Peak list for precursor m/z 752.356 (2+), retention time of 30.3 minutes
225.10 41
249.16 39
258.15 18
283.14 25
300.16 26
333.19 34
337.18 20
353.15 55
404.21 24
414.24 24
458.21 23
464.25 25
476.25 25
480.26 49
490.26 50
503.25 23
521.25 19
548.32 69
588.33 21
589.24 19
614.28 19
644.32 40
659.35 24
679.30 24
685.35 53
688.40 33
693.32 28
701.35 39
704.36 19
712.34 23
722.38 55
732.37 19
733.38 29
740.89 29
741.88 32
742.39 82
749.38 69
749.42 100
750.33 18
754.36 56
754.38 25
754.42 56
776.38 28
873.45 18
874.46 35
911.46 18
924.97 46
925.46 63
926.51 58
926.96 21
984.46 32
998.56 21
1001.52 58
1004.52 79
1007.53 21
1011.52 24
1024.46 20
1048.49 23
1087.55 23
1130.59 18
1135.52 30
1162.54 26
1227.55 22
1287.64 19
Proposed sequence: SHQM[Oxidation]PEQVAFWK
Confidence: 90%
Modified residues: oxidation on M4
Elemental formula: C68H98N18O19S
Calculated mass: 1502.6976 Da
Intensity explained: 15%
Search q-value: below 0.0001
Order taken from the database: S1-H2, P5-A9
Annotated peaks:
- 225.10: b2
- 333.19: y2
- 353.15: b3
- 480.26: y3
- 679.30: b11^2
- 1004.52: y8
- 1024.46: b9
- 1087.55: y9-CH4SO
Another precursor seems to contribute: EGLGFAHTVVSQQK (2+), giving b3 300.16, y4 490.26, y6 688.40, b7 712.34, y8 926.51, b10 1011.52

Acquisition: Sample origin: Arabidopsis thaliana. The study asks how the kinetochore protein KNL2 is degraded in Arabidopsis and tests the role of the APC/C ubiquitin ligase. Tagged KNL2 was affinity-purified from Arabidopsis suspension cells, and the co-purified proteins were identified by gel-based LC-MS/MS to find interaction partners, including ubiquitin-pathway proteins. The sample: extract: IgG bead affinity purification, in-gel tryptic digest. Digestion of the proteins employed trypsin. Recorded on maXis.